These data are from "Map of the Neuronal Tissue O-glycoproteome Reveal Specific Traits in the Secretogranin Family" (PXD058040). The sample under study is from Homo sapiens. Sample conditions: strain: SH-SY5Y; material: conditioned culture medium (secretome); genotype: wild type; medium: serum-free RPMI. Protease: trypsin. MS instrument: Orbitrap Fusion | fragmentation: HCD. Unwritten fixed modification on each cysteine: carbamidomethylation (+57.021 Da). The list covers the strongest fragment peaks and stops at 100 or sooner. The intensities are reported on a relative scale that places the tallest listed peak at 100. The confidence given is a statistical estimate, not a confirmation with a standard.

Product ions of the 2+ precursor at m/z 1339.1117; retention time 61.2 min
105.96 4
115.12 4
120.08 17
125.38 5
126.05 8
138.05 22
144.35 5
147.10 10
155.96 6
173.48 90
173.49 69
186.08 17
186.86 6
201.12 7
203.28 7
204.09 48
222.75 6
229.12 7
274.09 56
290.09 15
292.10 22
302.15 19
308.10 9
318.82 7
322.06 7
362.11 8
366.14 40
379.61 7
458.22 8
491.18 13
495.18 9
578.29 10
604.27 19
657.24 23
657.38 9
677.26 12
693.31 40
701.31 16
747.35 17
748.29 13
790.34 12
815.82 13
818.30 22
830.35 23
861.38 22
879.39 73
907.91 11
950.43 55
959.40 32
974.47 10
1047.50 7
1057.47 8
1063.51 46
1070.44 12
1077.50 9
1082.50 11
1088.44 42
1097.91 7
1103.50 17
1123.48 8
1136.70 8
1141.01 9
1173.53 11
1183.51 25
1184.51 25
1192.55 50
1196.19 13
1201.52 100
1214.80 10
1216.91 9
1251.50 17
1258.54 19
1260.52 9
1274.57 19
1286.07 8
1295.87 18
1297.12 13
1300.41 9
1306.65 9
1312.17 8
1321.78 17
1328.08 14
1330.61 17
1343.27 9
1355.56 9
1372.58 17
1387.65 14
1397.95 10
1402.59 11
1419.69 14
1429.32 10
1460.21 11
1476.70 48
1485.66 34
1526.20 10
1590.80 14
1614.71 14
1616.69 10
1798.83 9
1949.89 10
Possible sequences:
  SLQENEEEEIGNLELAWDM(+15.99)LDLA | secure
Calculated mass: 2676.2113 Da; Precursor error: -0.9 ppm; Precursor neutral mass: 2676.209 Da; Residues the ladder does not order: S1-L2, Q3-E4, N5-E6, M19-A23
Fragment ions: 201.12 b2 | 229.12 internal LD | 458.22 b4 | 491.18 internal DM(+15.99)LD | 578.29 y5 | 693.31 y6 | 701.31 b6 | 830.35 b7 | 861.38 y7-H2O | 879.39 y7 | 950.43 y8 | 959.40 b8 | 1063.51 y9 | 1088.44 b9 | 1173.53 a10 | 1183.51 b10-H2O | 1184.51 b10-NH3 | 1192.55 y10 | 1201.52 b10 | 1258.54 b11 | 1330.61 precursor-NH3++ | 1355.56 b12-NH3 | 1372.58 b12 | 1419.69 y12 | 1476.70 y13 | 1485.66 b13 | 1614.71 b14 | 1798.83 b16